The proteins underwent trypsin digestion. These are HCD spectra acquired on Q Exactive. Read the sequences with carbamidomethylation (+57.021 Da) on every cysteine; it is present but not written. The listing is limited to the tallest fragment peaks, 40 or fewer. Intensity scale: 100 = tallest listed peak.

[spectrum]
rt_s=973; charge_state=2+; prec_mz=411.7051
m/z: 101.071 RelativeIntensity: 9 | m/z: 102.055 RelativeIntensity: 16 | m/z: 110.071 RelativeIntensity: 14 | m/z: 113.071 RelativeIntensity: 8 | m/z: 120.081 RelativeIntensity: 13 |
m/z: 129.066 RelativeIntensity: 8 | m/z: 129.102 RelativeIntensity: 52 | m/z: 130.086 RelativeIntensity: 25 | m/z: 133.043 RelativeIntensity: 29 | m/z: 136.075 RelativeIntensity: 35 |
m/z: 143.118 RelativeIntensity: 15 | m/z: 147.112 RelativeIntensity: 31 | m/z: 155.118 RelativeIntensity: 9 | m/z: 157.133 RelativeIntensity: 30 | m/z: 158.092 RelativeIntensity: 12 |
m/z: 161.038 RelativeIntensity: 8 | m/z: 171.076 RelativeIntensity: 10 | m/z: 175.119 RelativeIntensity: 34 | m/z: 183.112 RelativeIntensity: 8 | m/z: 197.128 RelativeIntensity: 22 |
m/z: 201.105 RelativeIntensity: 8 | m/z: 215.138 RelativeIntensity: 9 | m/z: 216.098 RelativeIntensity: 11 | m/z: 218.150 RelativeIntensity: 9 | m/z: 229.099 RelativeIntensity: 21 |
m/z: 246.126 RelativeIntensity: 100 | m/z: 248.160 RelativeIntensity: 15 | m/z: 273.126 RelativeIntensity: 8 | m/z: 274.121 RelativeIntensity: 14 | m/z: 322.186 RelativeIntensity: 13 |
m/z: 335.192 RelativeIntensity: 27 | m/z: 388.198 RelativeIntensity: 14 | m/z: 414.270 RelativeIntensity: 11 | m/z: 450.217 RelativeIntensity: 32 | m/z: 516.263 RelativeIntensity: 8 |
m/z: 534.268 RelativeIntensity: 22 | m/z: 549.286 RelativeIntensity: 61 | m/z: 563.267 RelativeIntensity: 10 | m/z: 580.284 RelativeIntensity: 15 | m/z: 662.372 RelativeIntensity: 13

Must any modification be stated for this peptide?
No, there is none to report.

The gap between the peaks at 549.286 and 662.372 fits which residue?
The residue matching the gap of 113.086 is leucine or isoleucine (L/I), residue mass 113.084.

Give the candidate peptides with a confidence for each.
CLVDSTK - 99%

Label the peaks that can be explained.
147.112,y1
248.160,y2
335.192,y3
450.217,y4
549.286,y5
662.372,y6
274.121,b2
129.102,y1-H2O
130.086,y1-NH3
133.043,a1
246.126,a2

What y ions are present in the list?
y1, y2, y3, y4, y5 and y6.